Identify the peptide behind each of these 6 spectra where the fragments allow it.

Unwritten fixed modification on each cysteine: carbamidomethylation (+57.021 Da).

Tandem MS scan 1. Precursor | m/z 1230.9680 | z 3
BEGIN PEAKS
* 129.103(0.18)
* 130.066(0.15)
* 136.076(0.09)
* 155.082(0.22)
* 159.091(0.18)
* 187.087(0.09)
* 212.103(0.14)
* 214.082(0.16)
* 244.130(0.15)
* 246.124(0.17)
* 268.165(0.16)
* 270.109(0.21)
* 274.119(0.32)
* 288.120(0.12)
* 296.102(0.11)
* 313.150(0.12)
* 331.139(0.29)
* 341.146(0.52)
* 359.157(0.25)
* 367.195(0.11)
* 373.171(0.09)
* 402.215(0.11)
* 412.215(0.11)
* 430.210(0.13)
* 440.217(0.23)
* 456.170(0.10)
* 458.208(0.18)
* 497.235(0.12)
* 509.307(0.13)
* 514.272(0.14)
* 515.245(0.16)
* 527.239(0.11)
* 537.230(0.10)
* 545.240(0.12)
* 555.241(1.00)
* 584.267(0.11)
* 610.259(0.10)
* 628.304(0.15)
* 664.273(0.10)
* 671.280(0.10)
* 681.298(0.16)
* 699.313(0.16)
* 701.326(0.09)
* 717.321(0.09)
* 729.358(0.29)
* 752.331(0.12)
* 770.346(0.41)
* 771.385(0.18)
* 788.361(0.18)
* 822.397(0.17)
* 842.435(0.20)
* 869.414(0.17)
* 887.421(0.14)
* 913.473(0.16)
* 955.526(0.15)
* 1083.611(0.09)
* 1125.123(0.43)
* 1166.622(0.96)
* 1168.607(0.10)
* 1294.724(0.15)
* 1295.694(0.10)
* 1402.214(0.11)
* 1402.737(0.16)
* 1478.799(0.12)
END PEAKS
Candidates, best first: {"SWGVDTAAVPGGEVDPGLLQFDALKPGVAITNFGYK as its M+1 isotope": "probable, 90%"}
Theoretical neutral mass: 3688.8777 Da
Cleavages seen: 16 of 35
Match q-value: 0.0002
Source protein: Large ribosomal subunit protein mL44 (mrpl3, Q7SA88)
Observed mass: 3689.882 Da (M+1 peak)
Explained peaks:
BEGIN PEAKS
* 129.103(0.18) [y1-H2O]
* 130.066(0.15) [?]
* 136.076(0.09) [imm Y]
* 155.082(0.22) [internal-PG]
* 159.091(0.18) [imm W]
* 187.087(0.09) [?]
* 212.103(0.14) [internal-PGG]
* 214.082(0.16) [?]
* 244.130(0.15) [internal-TAA]
* 246.124(0.17) [a2]
* 268.165(0.16) [internal-AVP]
* 270.109(0.21) [internal-DPG]
* 274.119(0.32) [b2]
* 288.120(0.12) [internal-DTA]
* 296.102(0.11) [?]
* 313.150(0.12) [?]
* 331.139(0.29) [b3]
* 341.146(0.52) [internal-PGGE]
* 359.157(0.25) [internal-DTAA]
* 367.195(0.11) [y3]
* 373.171(0.09) [internal-GVDT]
* 402.215(0.11) [a4]
* 412.215(0.11) [?]
* 430.210(0.13) [b4]
* 440.217(0.23) [internal-PGGEV]
* 456.170(0.10) [?]
* 458.208(0.18) [?]
* 497.235(0.12) [y4-NH3]
* 509.307(0.13) [internal-PGLLQ]
* 514.272(0.14) [y4]
* 515.245(0.16) [?]
* 527.239(0.11) [?]
* 537.230(0.10) [?]
* 545.240(0.12) [b5]
* 555.241(1.00) [internal-PGGEVD]
* 584.267(0.11) [?]
* 610.259(0.10) [?]
* 628.304(0.15) [y5]
* 664.273(0.10) [?]
* 671.280(0.10) [?]
* 681.298(0.16) [?]
* 699.313(0.16) [b7-H2O]
* 701.326(0.09) [?]
* 717.321(0.09) [b7]
* 729.358(0.29) [y6]
* 752.331(0.12) [?]
* 770.346(0.41) [b8-H2O]
* 771.385(0.18) [?]
* 788.361(0.18) [b8]
* 822.397(0.17) [?]
* 842.435(0.20) [y7]
* 869.414(0.17) [b9-H2O]
* 887.421(0.14) [b9]
* 913.473(0.16) [y8]
* 955.526(0.15) [?]
* 1083.611(0.09) [?]
* 1125.123(0.43) [y21++]
* 1166.622(0.96) [y11]
* 1168.607(0.10) [?]
* 1294.724(0.15) [y12]
* 1295.694(0.10) [?]
* 1402.214(0.11) [y27++]
* 1402.737(0.16) [?]
* 1478.799(0.12) [y29-NH3++]
END PEAKS

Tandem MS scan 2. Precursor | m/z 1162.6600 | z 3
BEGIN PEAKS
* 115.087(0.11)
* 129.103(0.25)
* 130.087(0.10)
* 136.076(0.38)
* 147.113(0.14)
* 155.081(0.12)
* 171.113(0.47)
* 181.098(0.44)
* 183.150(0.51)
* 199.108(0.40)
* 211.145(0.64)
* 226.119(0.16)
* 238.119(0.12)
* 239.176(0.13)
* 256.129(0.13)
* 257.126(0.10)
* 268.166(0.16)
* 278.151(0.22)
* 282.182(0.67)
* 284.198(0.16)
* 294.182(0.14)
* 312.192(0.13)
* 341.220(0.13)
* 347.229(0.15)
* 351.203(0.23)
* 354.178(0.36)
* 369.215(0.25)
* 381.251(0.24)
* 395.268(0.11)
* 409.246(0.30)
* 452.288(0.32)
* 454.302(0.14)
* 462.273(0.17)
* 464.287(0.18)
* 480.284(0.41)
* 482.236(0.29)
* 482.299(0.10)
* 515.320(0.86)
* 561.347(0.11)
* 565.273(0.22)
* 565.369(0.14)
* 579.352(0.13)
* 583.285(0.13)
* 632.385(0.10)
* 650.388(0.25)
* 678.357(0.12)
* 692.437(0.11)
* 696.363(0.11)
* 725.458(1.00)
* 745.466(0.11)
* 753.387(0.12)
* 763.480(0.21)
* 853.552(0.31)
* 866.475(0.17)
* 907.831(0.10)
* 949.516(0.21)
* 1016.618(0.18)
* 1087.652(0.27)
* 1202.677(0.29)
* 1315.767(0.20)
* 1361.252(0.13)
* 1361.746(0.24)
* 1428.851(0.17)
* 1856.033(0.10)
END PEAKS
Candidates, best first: {"IGLPTPLAPGAQQTLGITYYLLDAYKPLPASIK as its M+2 isotope": "probable, 95%"}
Theoretical neutral mass: 3482.9429 Da
Cleavages seen: 18 of 32
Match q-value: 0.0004
Source protein: Dolichyl-diphosphooligosaccharide--protein glycosyltransferase subunit 1 (NCU02541, Q7SHS3)
Observed mass: 3484.958 Da (M+2 peak)
Explained peaks:
BEGIN PEAKS
* 115.087(0.11) [?]
* 129.103(0.25) [y1-H2O]
* 130.087(0.10) [y1-NH3]
* 136.076(0.38) [imm Y]
* 147.113(0.14) [y1]
* 155.081(0.12) [internal-PG]
* 171.113(0.47) [b2]
* 181.098(0.44) [internal-PT-H2O]
* 183.150(0.51) [internal-LP-CO]
* 199.108(0.40) [internal-PT]
* 211.145(0.64) [internal-LP]
* 226.119(0.16) [internal-APG]
* 238.119(0.12) [internal-PAS-H2O]
* 239.176(0.13) [?]
* 256.129(0.13) [internal-PAS]
* 257.126(0.10) [internal-QQ]
* 268.166(0.16) [internal-GLP]
* 278.151(0.22) [?]
* 282.182(0.67) [internal-PLA]
* 284.198(0.16) [b3]
* 294.182(0.14) [internal-LPT-H2O]
* 312.192(0.13) [internal-LPT]
* 341.220(0.13) [?]
* 347.229(0.15) [y3]
* 351.203(0.23) [?]
* 354.178(0.36) [internal-PGAQ]
* 369.215(0.25) [internal-GLPT]
* 381.251(0.24) [b4]
* 395.268(0.11) [?]
* 409.246(0.30) [internal-LPTP]
* 452.288(0.32) [?]
* 454.302(0.14) [a5]
* 462.273(0.17) [?]
* 464.287(0.18) [b5-H2O]
* 480.284(0.41) [internal-PTPLA]
* 482.236(0.29) [internal-PGAQQ]
* 482.299(0.10) [b5]
* 515.320(0.86) [y5]
* 561.347(0.11) [b6-H2O]
* 565.273(0.22) [?]
* 565.369(0.14) [?]
* 579.352(0.13) [b6]
* 583.285(0.13) [internal-PGAQQT]
* 632.385(0.10) [?]
* 650.388(0.25) [?]
* 678.357(0.12) [?]
* 692.437(0.11) [b7]
* 696.363(0.11) [?]
* 725.458(1.00) [y7]
* 745.466(0.11) [b8-H2O]
* 753.387(0.12) [?]
* 763.480(0.21) [b8]
* 853.552(0.31) [y8]
* 866.475(0.17) [?]
* 907.831(0.10) [?]
* 949.516(0.21) [?]
* 1016.618(0.18) [y9]
* 1087.652(0.27) [y10]
* 1202.677(0.29) [y11]
* 1315.767(0.20) [y12]
* 1361.252(0.13) [y25++]
* 1361.746(0.24) [y25++ isotope]
* 1428.851(0.17) [y13]
* 1856.033(0.10) [y16]
END PEAKS

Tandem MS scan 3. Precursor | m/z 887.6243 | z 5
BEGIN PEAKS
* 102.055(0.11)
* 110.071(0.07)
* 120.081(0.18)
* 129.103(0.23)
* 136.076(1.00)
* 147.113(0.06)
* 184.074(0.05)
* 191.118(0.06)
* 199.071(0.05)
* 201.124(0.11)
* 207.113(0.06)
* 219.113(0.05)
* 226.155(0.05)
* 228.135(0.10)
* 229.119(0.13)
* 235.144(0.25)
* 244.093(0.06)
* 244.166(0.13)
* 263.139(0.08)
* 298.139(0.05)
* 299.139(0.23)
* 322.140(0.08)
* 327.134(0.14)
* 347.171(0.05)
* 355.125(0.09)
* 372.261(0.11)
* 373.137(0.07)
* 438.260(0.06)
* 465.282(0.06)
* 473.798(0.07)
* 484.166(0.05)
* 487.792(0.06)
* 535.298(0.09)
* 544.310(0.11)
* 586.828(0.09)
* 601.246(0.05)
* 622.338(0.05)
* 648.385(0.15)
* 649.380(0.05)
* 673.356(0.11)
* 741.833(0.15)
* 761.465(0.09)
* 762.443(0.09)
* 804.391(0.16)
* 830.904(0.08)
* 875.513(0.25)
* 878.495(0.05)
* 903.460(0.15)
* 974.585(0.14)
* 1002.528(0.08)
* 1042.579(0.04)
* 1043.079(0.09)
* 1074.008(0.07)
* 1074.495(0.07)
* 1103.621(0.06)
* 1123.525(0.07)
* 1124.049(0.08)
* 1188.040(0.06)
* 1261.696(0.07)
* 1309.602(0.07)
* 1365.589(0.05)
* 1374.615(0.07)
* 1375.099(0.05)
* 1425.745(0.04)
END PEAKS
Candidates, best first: {"INIHGILNVESAYYVEDQEVEEEVKDENGDVVMEGDKPK as its M+1 isotope": "probable, 85%", "INIHGILNVESAYYVEDQ[+0.9840]EVEEEVKDENGDVVMEGDKPK": "unlikely, 5%", "INIHGILNVESAYYVEDQEVEEEVKDEN[+0.9840]GDVVMEGDKPK": "unlikely, 5%"}
The extra dalton could be deamidation or an isotope peak.
Theoretical neutral mass: 4432.0904 Da
Cleavages seen: 21 of 38
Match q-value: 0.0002
Source protein: Heat shock protein hsp88 (hsp88, O74225)
Observed mass: 4433.085 Da (M+1 peak)
Explained peaks for the leading candidate:
BEGIN PEAKS
* 102.055(0.11) [imm E]
* 110.071(0.07) [imm H]
* 120.081(0.18) [?]
* 129.103(0.23) [y1-H2O]
* 136.076(1.00) [imm Y]
* 147.113(0.06) [y1]
* 184.074(0.05) [?]
* 191.118(0.06) [?]
* 199.071(0.05) [?]
* 201.124(0.11) [internal-VE-CO]
* 207.113(0.06) [?]
* 219.113(0.05) [?]
* 226.155(0.05) [y2-H2O]
* 228.135(0.10) [b2]
* 229.119(0.13) [internal-VE]
* 235.144(0.25) [y4-H2O++]
* 244.093(0.06) [internal-DQ]
* 244.166(0.13) [y2]
* 263.139(0.08) [internal-YV]
* 298.139(0.05) [?]
* 299.139(0.23) [internal-YY-CO]
* 322.140(0.08) [internal-SAY]
* 327.134(0.14) [internal-YY]
* 347.171(0.05) [?]
* 355.125(0.09) [internal-EDQ-H2O]
* 372.261(0.11) [y3]
* 373.137(0.07) [internal-EDQ]
* 438.260(0.06) [b8++]
* 465.282(0.06) [?]
* 473.798(0.07) [?]
* 484.166(0.05) [?]
* 487.792(0.06) [b9++]
* 535.298(0.09) [b5]
* 544.310(0.11) [y5]
* 586.828(0.09) [b11-H2O++]
* 601.246(0.05) [?]
* 622.338(0.05) [b12-H2O++]
* 648.385(0.15) [b6]
* 649.380(0.05) [?]
* 673.356(0.11) [y6]
* 741.833(0.15) [?]
* 761.465(0.09) [b7]
* 762.443(0.09) [?]
* 804.391(0.16) [y7]
* 830.904(0.08) [y15++]
* 875.513(0.25) [b8]
* 878.495(0.05) [?]
* 903.460(0.15) [y8]
* 974.585(0.14) [b9]
* 1002.528(0.08) [y9]
* 1042.579(0.04) [?]
* 1043.079(0.09) [?]
* 1074.008(0.07) [y19++]
* 1074.495(0.07) [?]
* 1103.621(0.06) [b10]
* 1123.525(0.07) [y20++]
* 1124.049(0.08) [?]
* 1188.040(0.06) [y21++]
* 1261.696(0.07) [b12]
* 1309.602(0.07) [y23++]
* 1365.589(0.05) [y24-NH3++]
* 1374.615(0.07) [?]
* 1375.099(0.05) [?]
* 1425.745(0.04) [?]
END PEAKS

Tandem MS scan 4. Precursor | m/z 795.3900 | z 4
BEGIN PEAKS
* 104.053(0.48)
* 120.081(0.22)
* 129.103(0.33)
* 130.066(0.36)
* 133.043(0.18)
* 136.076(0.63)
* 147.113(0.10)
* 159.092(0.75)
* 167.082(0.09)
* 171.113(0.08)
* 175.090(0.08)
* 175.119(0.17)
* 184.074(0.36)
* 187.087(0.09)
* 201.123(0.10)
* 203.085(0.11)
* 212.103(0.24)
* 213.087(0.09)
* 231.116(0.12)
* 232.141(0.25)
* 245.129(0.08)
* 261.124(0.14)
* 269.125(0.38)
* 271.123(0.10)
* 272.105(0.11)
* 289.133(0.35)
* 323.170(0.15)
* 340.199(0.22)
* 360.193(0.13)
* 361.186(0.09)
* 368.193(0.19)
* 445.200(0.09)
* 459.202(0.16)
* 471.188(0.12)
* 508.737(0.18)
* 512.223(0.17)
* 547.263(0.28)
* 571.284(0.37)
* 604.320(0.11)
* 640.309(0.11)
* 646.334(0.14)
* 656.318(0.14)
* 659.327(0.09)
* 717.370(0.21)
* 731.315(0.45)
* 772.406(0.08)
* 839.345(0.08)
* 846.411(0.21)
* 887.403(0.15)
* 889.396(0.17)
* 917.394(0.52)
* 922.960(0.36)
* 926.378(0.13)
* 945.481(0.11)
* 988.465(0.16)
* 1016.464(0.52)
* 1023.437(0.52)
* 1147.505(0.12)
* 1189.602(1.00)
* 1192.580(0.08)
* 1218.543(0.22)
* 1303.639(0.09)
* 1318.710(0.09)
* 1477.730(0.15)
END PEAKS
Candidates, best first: {"RGEIDCWVMALPNGVCKPFVEAVWEGR as its M+3 isotope": "probable, 95%"}
Theoretical neutral mass: 3174.5202 Da
Cleavages seen: 17 of 26
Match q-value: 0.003
Source protein: Protein arg-6, mitochondrial (arg-6, P54898)
Observed mass: 3177.531 Da (M+3 peak)
Explained peaks:
BEGIN PEAKS
* 104.053(0.48) [imm M]
* 120.081(0.22) [imm F]
* 129.103(0.33) [?]
* 130.066(0.36) [?]
* 133.043(0.18) [imm C(cam)]
* 136.076(0.63) [?]
* 147.113(0.10) [?]
* 159.092(0.75) [imm W]
* 167.082(0.09) [?]
* 171.113(0.08) [internal-AV]
* 175.090(0.08) [internal-MA-CO]
* 175.119(0.17) [y1]
* 184.074(0.36) [?]
* 187.087(0.09) [?]
* 201.123(0.10) [?]
* 203.085(0.11) [internal-MA]
* 212.103(0.24) [internal-PN]
* 213.087(0.09) [?]
* 231.116(0.12) [internal-VM]
* 232.141(0.25) [y2]
* 245.129(0.08) [internal-PF]
* 261.124(0.14) [?]
* 269.125(0.38) [internal-PNG]
* 271.123(0.10) [?]
* 272.105(0.11) [?]
* 289.133(0.35) [internal-CK]
* 323.170(0.15) [?]
* 340.199(0.22) [?]
* 360.193(0.13) [?]
* 361.186(0.09) [y3]
* 368.193(0.19) [internal-PNGV]
* 445.200(0.09) [?]
* 459.202(0.16) [b7++]
* 471.188(0.12) [?]
* 508.737(0.18) [b8++]
* 512.223(0.17) [?]
* 547.263(0.28) [y4]
* 571.284(0.37) [b5]
* 604.320(0.11) [?]
* 640.309(0.11) [?]
* 646.334(0.14) [y5]
* 656.318(0.14) [internal-PNGVCK]
* 659.327(0.09) [?]
* 717.370(0.21) [y6]
* 731.315(0.45) [b6]
* 772.406(0.08) [?]
* 839.345(0.08) [?]
* 846.411(0.21) [y7]
* 887.403(0.15) [?]
* 889.396(0.17) [a7]
* 917.394(0.52) [b7]
* 922.960(0.36) [y16++]
* 926.378(0.13) [?]
* 945.481(0.11) [y8]
* 988.465(0.16) [a8]
* 1016.464(0.52) [b8]
* 1023.437(0.52) [?]
* 1147.505(0.12) [b9]
* 1189.602(1.00) [y10]
* 1192.580(0.08) [?]
* 1218.543(0.22) [b10]
* 1303.639(0.09) [?]
* 1318.710(0.09) [?]
* 1477.730(0.15) [y12]
END PEAKS

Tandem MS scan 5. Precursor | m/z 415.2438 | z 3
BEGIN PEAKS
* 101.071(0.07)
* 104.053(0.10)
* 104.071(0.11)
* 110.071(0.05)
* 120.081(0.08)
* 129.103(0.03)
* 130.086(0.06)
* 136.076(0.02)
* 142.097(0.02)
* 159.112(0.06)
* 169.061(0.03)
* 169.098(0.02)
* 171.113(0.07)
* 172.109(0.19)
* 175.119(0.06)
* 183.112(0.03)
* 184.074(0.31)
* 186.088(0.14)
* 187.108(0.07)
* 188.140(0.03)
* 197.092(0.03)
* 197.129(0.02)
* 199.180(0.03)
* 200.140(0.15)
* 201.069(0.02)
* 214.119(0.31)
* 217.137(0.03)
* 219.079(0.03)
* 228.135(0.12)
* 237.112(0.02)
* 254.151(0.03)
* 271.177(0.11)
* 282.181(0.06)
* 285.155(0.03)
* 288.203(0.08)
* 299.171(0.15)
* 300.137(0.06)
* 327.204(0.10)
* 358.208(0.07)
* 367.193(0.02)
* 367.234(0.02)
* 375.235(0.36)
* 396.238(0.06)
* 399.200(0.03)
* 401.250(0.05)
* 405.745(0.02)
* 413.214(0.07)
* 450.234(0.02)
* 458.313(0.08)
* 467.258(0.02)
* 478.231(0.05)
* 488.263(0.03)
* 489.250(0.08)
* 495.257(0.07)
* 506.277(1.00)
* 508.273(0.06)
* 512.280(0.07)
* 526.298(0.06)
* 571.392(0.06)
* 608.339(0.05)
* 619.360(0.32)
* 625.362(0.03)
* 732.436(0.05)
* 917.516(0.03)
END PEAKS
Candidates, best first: {"VNIGQIIMSVR[+14.0157]": "likely, 80%"}
Observed mass: 1242.710 Da
Explained peaks:
BEGIN PEAKS
* 101.071(0.07) [imm Q]
* 104.053(0.10) [imm M]
* 104.071(0.11) [?]
* 110.071(0.05) [?]
* 120.081(0.08) [?]
* 129.103(0.03) [?]
* 130.086(0.06) [?]
* 136.076(0.02) [?]
* 142.097(0.02) [?]
* 159.112(0.06) [internal-SV-CO]
* 169.061(0.03) [?]
* 169.098(0.02) [internal-SV-H2O]
* 171.113(0.07) [internal-IG]
* 172.109(0.19) [y1-NH3]
* 175.119(0.06) [?]
* 183.112(0.03) [?]
* 184.074(0.31) [?]
* 186.088(0.14) [internal-GQ]
* 187.108(0.07) [internal-SV]
* 188.140(0.03) [?]
* 197.092(0.03) [b2-NH3]
* 197.129(0.02) [?]
* 199.180(0.03) [?]
* 200.140(0.15) [internal-NI-CO]
* 201.069(0.02) [internal-MS-H2O]
* 214.119(0.31) [b2]
* 217.137(0.03) [?]
* 219.079(0.03) [internal-MS]
* 228.135(0.12) [internal-NI]
* 237.112(0.02) [?]
* 254.151(0.03) [?]
* 271.177(0.11) [y2-NH3]
* 282.181(0.06) [?]
* 285.155(0.03) [internal-NIG]
* 288.203(0.08) [y2]
* 299.171(0.15) [internal-IGQ]
* 300.137(0.06) [?]
* 327.204(0.10) [b3]
* 358.208(0.07) [y3-NH3]
* 367.193(0.02) [b4-NH3]
* 367.234(0.02) [?]
* 375.235(0.36) [y3]
* 396.238(0.06) [?]
* 399.200(0.03) [?]
* 401.250(0.05) [?]
* 405.745(0.02) [?]
* 413.214(0.07) [internal-NIGQ]
* 450.234(0.02) [?]
* 458.313(0.08) [?]
* 467.258(0.02) [?]
* 478.231(0.05) [?]
* 488.263(0.03) [y4-H2O]
* 489.250(0.08) [y4-NH3]
* 495.257(0.07) [b5-NH3]
* 506.277(1.00) [y4]
* 508.273(0.06) [?]
* 512.280(0.07) [b5]
* 526.298(0.06) [?]
* 571.392(0.06) [?]
* 608.339(0.05) [b6-NH3]
* 619.360(0.32) [y5]
* 625.362(0.03) [b6]
* 732.436(0.05) [y6]
* 917.516(0.03) [y8]
END PEAKS

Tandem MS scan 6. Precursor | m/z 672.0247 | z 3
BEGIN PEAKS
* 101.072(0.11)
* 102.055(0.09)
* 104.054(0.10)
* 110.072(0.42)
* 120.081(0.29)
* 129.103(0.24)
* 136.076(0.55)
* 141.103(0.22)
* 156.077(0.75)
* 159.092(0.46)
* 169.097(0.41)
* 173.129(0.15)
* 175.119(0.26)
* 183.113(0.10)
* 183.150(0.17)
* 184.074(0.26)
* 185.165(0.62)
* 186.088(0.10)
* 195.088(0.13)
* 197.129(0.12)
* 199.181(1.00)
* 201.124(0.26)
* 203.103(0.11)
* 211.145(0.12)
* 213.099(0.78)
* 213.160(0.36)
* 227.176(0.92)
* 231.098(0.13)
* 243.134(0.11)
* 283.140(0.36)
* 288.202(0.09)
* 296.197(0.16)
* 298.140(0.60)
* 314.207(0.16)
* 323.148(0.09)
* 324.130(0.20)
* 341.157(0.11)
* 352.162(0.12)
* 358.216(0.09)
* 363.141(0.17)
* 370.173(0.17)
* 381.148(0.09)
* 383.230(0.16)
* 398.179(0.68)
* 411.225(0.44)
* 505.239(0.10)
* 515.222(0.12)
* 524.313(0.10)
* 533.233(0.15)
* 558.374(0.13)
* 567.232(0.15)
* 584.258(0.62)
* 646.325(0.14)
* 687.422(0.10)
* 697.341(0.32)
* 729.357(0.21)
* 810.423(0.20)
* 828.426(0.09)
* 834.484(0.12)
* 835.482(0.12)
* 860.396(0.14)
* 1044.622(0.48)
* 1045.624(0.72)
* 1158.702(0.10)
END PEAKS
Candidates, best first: {"IIMPANSYITVLLWGQGH as its M+1 isotope": "probable, 90%", "IIMPAN[+0.9840]SYITVLLWGQGH": "unlikely, 5%"}
The extra dalton could be deamidation or an isotope peak.
Theoretical neutral mass: 2012.0554 Da
Cleavages seen: 9 of 17
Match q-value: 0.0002
Source protein: Ecp2 effector protein domain-containing protein (NCU06912, Q7S3E1)
Observed mass: 2013.052 Da (M+1 peak)
Explained peaks for the leading candidate:
BEGIN PEAKS
* 101.072(0.11) [imm Q]
* 102.055(0.09) [?]
* 104.054(0.10) [imm M]
* 110.072(0.42) [imm H]
* 120.081(0.29) [?]
* 129.103(0.24) [?]
* 136.076(0.55) [imm Y]
* 141.103(0.22) [internal-PA-CO]
* 156.077(0.75) [y1]
* 159.092(0.46) [imm W]
* 169.097(0.41) [internal-PA]
* 173.129(0.15) [internal-TV-CO]
* 175.119(0.26) [?]
* 183.113(0.10) [internal-TV-H2O]
* 183.150(0.17) [?]
* 184.074(0.26) [?]
* 185.165(0.62) [internal-VL-CO]
* 186.088(0.10) [internal-AN]
* 195.088(0.13) [y2-H2O]
* 197.129(0.12) [?]
* 199.181(1.00) [a2]
* 201.124(0.26) [internal-TV]
* 203.103(0.11) [?]
* 211.145(0.12) [?]
* 213.099(0.78) [y2]
* 213.160(0.36) [internal-VL]
* 227.176(0.92) [b2]
* 231.098(0.13) [?]
* 243.134(0.11) [?]
* 283.140(0.36) [internal-PAN]
* 288.202(0.09) [?]
* 296.197(0.16) [internal-ITV-H2O]
* 298.140(0.60) [?]
* 314.207(0.16) [internal-ITV]
* 323.148(0.09) [y3-H2O]
* 324.130(0.20) [y3-NH3]
* 341.157(0.11) [y3]
* 352.162(0.12) [?]
* 358.216(0.09) [b3]
* 363.141(0.17) [?]
* 370.173(0.17) [internal-PANS]
* 381.148(0.09) [y4-NH3]
* 383.230(0.16) [?]
* 398.179(0.68) [y4]
* 411.225(0.44) [?]
* 505.239(0.10) [?]
* 515.222(0.12) [?]
* 524.313(0.10) [?]
* 533.233(0.15) [internal-PANSY]
* 558.374(0.13) [?]
* 567.232(0.15) [y5-NH3]
* 584.258(0.62) [y5]
* 646.325(0.14) [?]
* 687.422(0.10) [?]
* 697.341(0.32) [y6]
* 729.357(0.21) [?]
* 810.423(0.20) [y7]
* 828.426(0.09) [y15++]
* 834.484(0.12) [?]
* 835.482(0.12) [?]
* 860.396(0.14) [?]
* 1044.622(0.48) [?]
* 1045.624(0.72) [?]
* 1158.702(0.10) [?]
END PEAKS

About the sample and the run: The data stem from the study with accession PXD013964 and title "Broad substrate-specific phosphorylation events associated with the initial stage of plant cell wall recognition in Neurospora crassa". Source species: Neurospora crassa. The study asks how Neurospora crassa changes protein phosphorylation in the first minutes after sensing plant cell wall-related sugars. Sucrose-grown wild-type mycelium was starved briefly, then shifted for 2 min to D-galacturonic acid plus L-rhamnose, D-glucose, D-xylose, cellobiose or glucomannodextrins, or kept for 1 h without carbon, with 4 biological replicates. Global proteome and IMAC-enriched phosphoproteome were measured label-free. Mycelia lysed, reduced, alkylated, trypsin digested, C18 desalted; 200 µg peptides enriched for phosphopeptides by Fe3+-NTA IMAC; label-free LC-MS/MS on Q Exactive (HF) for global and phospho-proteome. The sample: strain: FGSC 2489; genotype: wild type; medium: Vogel's salts, pre-grown on 2% sucrose; treatment: D-galacturonic acid + L-rhamnose; dose: 1 mM each; time: 2 minute. The peptides come from proteins digested with trypsin.